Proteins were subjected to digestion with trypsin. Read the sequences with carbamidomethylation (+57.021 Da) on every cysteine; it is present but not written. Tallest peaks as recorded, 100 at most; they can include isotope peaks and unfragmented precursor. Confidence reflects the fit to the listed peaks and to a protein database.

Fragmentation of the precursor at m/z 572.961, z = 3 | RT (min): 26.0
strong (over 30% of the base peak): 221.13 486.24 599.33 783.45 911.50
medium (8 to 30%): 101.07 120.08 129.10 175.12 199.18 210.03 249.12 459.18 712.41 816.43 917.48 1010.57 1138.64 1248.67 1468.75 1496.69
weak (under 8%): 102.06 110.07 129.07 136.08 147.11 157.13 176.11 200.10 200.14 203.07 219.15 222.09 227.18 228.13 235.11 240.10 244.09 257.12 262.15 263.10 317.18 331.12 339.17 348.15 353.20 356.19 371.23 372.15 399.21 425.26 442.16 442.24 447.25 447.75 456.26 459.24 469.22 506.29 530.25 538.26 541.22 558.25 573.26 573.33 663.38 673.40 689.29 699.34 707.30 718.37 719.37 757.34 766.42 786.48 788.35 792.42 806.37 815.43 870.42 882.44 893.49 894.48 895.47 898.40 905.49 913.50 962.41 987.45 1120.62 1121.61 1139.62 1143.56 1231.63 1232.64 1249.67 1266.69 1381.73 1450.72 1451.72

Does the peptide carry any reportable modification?
No modifications to list.

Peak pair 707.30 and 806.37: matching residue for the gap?
The spacing of 99.07 matches valine (V), whose residue mass is 99.07.

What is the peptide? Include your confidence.
1. TFSDQQVQAIISHSR (99%)

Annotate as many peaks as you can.
221.13: a2+, 911.50: y8+, 599.33: y5+, 783.45: y7+, 486.24: y4+, 1010.57: y9+, 1468.75: y13+, 712.41: y6+, 120.08: imm F, 101.07: imm Q, 249.12: b2+, 459.18: internal SDQQ, 175.12: y1+, 1248.67: y11-H2O+, 1138.64: y10+, 199.18: internal II-CO, 1120.62: y10-H2O+, 399.21: y3+, 1249.67: y11-H2O+ M+1, 894.48: y8-NH3+, 331.12: internal SDQ, 689.29: b6-H2O+, 227.18: internal II, 257.12: internal QQ, 707.30: b6+, 262.15: y2+, 110.07: imm H, 1231.63: b11+, 1381.73: y12+, 1266.69: y11+, 228.13: internal QV, 203.07: internal SD, 766.42: y7-NH3+, 372.15: internal DQQ, 893.49: y8-H2O+, 244.09: internal DQ, 806.37: b7+, 1451.72: y13-NH3+, 447.75: y8-NH3++, 987.45: b9-H2O+, 235.11: internal FS, 456.26: y8++, 200.10: internal QA, 1121.61: y10-NH3+, 356.19: internal QQV, 788.35: b7-H2O+, 200.14: internal QV-CO, 447.25: y8-H2O++, 1232.64: b11+ M+1, 469.22: y4-NH3+